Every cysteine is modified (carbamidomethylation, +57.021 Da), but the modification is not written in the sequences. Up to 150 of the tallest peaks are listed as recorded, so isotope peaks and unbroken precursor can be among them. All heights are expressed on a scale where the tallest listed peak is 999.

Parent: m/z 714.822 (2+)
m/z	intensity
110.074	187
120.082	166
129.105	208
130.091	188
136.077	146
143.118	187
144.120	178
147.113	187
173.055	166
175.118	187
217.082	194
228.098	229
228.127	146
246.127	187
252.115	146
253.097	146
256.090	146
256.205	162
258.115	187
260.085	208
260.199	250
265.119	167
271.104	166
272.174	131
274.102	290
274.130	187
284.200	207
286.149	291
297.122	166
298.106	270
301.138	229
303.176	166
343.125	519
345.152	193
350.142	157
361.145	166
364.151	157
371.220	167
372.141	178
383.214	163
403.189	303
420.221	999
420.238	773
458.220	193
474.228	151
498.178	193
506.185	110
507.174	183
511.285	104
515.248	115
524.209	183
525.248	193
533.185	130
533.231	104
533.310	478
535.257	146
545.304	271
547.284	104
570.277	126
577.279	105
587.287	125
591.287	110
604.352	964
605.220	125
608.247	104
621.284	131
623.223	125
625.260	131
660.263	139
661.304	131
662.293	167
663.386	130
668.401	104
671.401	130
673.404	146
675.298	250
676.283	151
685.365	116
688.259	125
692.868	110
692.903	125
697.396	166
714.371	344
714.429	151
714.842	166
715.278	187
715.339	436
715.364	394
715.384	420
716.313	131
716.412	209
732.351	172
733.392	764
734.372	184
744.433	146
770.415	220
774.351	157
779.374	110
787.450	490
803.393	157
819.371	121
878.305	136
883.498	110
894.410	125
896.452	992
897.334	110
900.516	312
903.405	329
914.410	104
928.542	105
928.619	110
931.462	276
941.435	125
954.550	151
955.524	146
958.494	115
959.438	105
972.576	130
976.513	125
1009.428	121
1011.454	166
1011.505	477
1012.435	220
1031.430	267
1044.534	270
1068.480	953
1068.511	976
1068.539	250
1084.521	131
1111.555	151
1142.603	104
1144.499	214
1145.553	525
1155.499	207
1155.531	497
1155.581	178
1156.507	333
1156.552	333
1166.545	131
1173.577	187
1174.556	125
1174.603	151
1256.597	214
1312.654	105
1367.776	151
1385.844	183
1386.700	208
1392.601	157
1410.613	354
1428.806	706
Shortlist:
1. GDTSGDYEALCLK	probable
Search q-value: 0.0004; Precursor neutral mass: 1427.629 Da
Fragment annotation: 420.22 y3, 896.45 y7, 1068.51 y9, 604.35 y5, 733.39 y6, 343.13 b4-H2O, 1155.53 y10, 533.31 y4, 274.10 b3, 260.20 y2, 1256.60 y11, 260.09 int. SGD, 147.11 y1, 173.06 b2, 364.15 int. YEA, 136.08 imm(Y), 256.09 b3-H2O, 878.31 b9-H2O, 533.19 b6, 1009.43 b10

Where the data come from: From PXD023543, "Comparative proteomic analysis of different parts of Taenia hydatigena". Source species: Taenia hydatigena. Digested with trypsin. The data come from TripleTOF 5600.